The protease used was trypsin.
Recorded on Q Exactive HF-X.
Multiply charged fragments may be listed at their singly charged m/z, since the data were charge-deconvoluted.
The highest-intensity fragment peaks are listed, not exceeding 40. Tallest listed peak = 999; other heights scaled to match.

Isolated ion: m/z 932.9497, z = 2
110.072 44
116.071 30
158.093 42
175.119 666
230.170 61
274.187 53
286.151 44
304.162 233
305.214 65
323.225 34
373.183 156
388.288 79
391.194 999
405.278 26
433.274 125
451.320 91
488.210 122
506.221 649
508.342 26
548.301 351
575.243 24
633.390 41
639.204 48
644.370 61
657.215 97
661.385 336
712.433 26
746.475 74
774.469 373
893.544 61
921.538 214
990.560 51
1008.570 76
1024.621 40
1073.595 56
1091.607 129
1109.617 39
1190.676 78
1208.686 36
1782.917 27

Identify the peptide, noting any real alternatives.
(+304.21)-QDLLFSTVC(+47.98)DSER (confidence 0.90)

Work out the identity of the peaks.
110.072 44 ?
116.071 30 ?
158.093 42 y1-NH3
175.119 666 y1
230.170 61 ?
274.187 53 ?
286.151 44 y2-H2O
304.162 233 y2
305.214 65 whole tag
323.225 34 ?
373.183 156 y3-H2O
388.288 79 ?
391.194 999 y3
405.278 26 a1
433.274 125 b1
451.320 91 ?
488.210 122 y4-H2O
506.221 649 y4
508.342 26 ?
548.301 351 b2
575.243 24 ?
633.390 41 a3
639.204 48 y5-H2O
644.370 61 ?
657.215 97 y5
661.385 336 b3
712.433 26 ?
746.475 74 a4
774.469 373 b4
893.544 61 a5
921.538 214 b5
990.560 51 b6-H2O
1008.570 76 b6
1024.621 40 ?
1073.595 56 ?
1091.607 129 b7-H2O
1109.617 39 b7
1190.676 78 b8-H2O
1208.686 36 b8
1782.917 27 ?